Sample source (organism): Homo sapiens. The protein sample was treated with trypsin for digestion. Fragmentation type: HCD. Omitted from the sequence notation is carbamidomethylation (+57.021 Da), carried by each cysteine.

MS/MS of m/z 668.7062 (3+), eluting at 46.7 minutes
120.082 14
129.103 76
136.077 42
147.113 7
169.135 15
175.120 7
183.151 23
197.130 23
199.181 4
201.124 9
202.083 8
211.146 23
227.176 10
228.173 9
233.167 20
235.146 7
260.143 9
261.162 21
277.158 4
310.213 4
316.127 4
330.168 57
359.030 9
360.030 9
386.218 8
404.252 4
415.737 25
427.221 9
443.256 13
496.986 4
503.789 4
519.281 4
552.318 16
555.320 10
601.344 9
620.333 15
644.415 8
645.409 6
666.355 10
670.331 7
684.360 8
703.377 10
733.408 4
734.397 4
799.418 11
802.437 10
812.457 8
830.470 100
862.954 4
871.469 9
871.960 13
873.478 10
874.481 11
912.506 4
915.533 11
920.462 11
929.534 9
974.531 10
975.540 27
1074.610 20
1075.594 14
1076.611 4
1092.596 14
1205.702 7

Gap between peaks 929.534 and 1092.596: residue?
Gap of 163.062 observed, consistent with residue mass 163.063 for tyrosine (Y).

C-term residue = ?
Lysine (K)

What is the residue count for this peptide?
It has 17 residues.

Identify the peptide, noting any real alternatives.
[Acetyl]-MKPLMGVIYVPLTDKEK
Confidence: 99%

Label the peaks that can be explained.
y1-H2O	129.103
Imm-Y	136.077
y1	147.113
y4++	260.143
int VPL	310.213
int LTD	330.168
y3	404.252
y7++	415.737
int PLTD	427.221
y4	519.281
int PLTDK	555.320
y5	620.333
int PLTDKE	684.360
y6	733.408
b7	799.418
y7-H2O	812.457
y7	830.470
b8	912.506
y8	929.534
y9	1092.596

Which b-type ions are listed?
b7 and b8.